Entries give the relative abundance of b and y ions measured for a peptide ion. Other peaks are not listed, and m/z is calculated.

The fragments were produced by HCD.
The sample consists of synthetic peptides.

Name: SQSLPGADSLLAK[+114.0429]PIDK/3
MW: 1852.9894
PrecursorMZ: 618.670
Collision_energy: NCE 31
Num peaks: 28
147.113 4 y1
216.098 41 b2
262.140 11 y2
303.130 19 b3
357.711 1 y5(2+)
375.224 2 y3
393.229 2 y6(2+)
416.214 3 b4
449.771 6 y7(2+)
472.277 56 y4
513.267 4 b5
641.325 1 b7
671.372 1 y12(2+)
714.414 23 y5
719.899 100 y13(2+)
756.352 2 b8
776.441 7 y14(2+)
785.452 39 y6
819.957 1 y15(2+)
843.384 4 b9
898.536 29 y7
956.468 2 b10
1011.620 5 y8
1098.652 6 y9
1213.679 3 y10
1284.716 2 y11
1341.737 3 y12
1438.790 3 y13

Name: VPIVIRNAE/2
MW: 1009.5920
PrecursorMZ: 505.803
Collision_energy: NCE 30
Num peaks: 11
148.060 3 y1
197.128 18 b2
310.213 14 b3
409.281 3 b4
432.277 3 b8(2+)
456.269 100 y8(2+)
489.242 7 y4
602.326 29 y5
701.394 70 y6
814.478 43 y7
911.531 18 y8

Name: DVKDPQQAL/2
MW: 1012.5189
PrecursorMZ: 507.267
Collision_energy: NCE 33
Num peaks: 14
132.102 81 y1
203.139 67 y2
215.103 53 b2
331.198 10 y3
342.172 63 b6(2+)
343.198 16 b3
406.201 19 b7(2+)
458.225 100 b4
555.277 9 b5
556.309 21 y5
683.336 95 b6
799.431 55 y7
811.394 37 b7
882.432 17 b8

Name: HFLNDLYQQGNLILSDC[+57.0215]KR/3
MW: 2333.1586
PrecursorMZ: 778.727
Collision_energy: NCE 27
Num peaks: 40
175.119 6 y1
285.135 11 b2
333.155 3 y5(2+)
389.697 4 y6(2+)
398.219 2 b3
446.239 5 y7(2+)
452.222 4 b7(2+)
463.245 6 y3
502.781 4 y8(2+)
512.262 3 b4
516.251 2 b8(2+)
578.271 5 y4
580.280 3 b9(2+)
588.314 3 y10(2+)
608.791 5 b10(2+)
627.289 8 b5
652.343 4 y11(2+)
665.304 23 y5
665.812 5 b11(2+)
716.372 2 y12(2+)
722.354 30 b12(2+)
740.373 25 b6
778.388 100 y6
778.896 50 b13(2+)
797.904 5 y13(2+)
854.446 4 y14(2+)
891.472 26 y7
903.436 20 b7
968.981 3 y16(2+)
1004.556 10 y8
1025.523 13 y17(2+)
1031.495 13 b8
1099.057 7 y18(2+)
1118.599 5 y9
1159.553 6 b9
1175.620 12 y10
1216.575 2 b10
1303.679 7 y11
1330.617 5 b11
1443.702 5 b12

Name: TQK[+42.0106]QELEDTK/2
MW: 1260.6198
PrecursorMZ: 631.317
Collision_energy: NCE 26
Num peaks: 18
147.113 7 y1
230.114 44 b2
248.160 25 y2
363.187 15 y3
400.219 24 b3
492.230 16 y4
516.764 21 y8(2+)
528.278 5 b4
580.793 12 y9(2+)
605.314 22 y5
657.320 6 b5
734.357 26 y6
770.404 4 b6
862.415 39 y7
899.447 3 b7
1014.474 7 b8
1032.521 100 y8
1115.521 1 b9

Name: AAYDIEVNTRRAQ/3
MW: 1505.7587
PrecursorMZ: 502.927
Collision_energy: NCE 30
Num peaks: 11
143.081 11 b2
147.076 12 y1
306.145 1 b3
421.172 1 b4
422.741 10 y7(2+)
487.262 19 y8(2+)
543.804 49 y9(2+)
601.318 86 y10(2+)
680.852 2 b12(2+)
682.849 100 y11(2+)
718.368 20 y12(2+)

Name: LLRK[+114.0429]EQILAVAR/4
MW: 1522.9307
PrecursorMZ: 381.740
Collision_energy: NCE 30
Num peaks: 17
173.116 2 y3(2+)
175.119 22 y1
208.634 1 y4(2+)
227.175 5 b2
246.156 31 y2
345.224 35 y3
377.732 4 b5(2+)
383.277 2 b3
416.262 100 y4
441.761 17 b6(2+)
498.303 9 b7(2+)
529.346 14 y5
554.846 1 b8(2+)
625.414 2 b4
754.457 6 b5
882.516 15 b6
995.600 3 b7

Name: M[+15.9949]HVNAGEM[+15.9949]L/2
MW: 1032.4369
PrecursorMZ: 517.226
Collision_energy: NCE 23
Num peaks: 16
132.102 12 y1
279.137 49 y2
285.102 8 b2
313.639 2 b6(2+)
378.161 20 b7(2+)
384.170 9 b3
408.180 3 y3
451.678 100 b8(2+)
465.201 6 y4
498.213 17 b4
536.238 6 y5
569.250 28 b5
626.271 17 b6
650.281 2 y6
755.314 91 b7
902.349 40 b8

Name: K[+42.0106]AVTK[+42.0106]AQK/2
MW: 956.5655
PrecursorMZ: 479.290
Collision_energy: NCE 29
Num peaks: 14
147.113 11 y1
242.150 53 b2
275.171 7 y2
306.689 1 b5(2+)
341.218 28 b3
346.208 14 y3
442.266 6 b4
516.314 12 y4
612.372 3 b5
617.362 57 y5
683.409 4 b6
716.430 100 y6
787.467 48 y7
811.467 3 b7

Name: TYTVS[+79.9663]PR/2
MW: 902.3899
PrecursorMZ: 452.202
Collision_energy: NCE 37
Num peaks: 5
175.119 72 y1
265.118 12 b2
272.172 100 y2
439.170 5 y3
639.286 10 y5

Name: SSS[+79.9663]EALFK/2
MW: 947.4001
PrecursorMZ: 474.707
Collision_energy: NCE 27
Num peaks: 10
147.113 100 y1
175.071 53 b2
294.181 60 y2
407.265 40 y3
431.191 20 y7(2+)
478.302 62 y4
542.149 8 b5
607.345 34 y5
774.343 71 y6
861.375 8 y7

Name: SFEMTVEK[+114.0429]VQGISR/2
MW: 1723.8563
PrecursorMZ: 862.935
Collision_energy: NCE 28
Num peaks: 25
175.119 7 y1
235.108 29 b2
262.151 31 y2
364.150 52 b3
375.235 4 y3
432.257 39 y4
495.191 9 b4
560.315 43 y5
565.320 5 y9(2+)
596.238 11 b5
615.844 6 y10(2+)
659.383 41 y6
681.364 20 y11(2+)
695.307 6 b6
745.885 16 y12(2+)
901.521 48 y7
1030.564 100 y8
1066.487 11 b8
1129.632 54 y9
1165.556 9 b9
1230.680 69 y10
1293.614 8 b10
1361.721 24 y11
1463.720 4 b12
1490.763 12 y12

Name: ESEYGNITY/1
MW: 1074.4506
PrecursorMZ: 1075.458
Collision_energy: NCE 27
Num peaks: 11
182.081 4 y1
217.082 11 b2
283.129 32 y2
346.124 49 b3
396.213 2 y3
509.188 18 b4
510.256 4 y4
566.209 18 b5
680.252 76 b6
793.336 100 b7
894.384 21 b8

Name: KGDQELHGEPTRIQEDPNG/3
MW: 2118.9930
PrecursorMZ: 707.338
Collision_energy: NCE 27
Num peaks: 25
190.082 3 y2
287.135 36 y3
301.151 2 b3
402.162 3 y4
404.701 11 b7(2+)
433.212 8 b8(2+)
497.733 31 b9(2+)
558.252 4 b5
563.778 2 y10(2+)
671.336 7 b6
674.834 5 b12(2+)
725.339 3 y13(2+)
731.376 4 b13(2+)
781.882 2 y14(2+)
795.405 7 b14(2+)
808.395 3 b7
846.403 2 y15(2+)
859.926 10 b15(2+)
865.416 2 b8
917.440 100 b16(2+)
965.966 5 b17(2+)
994.459 5 b9
996.456 7 y18(2+)
1126.549 8 y10
1312.613 2 y12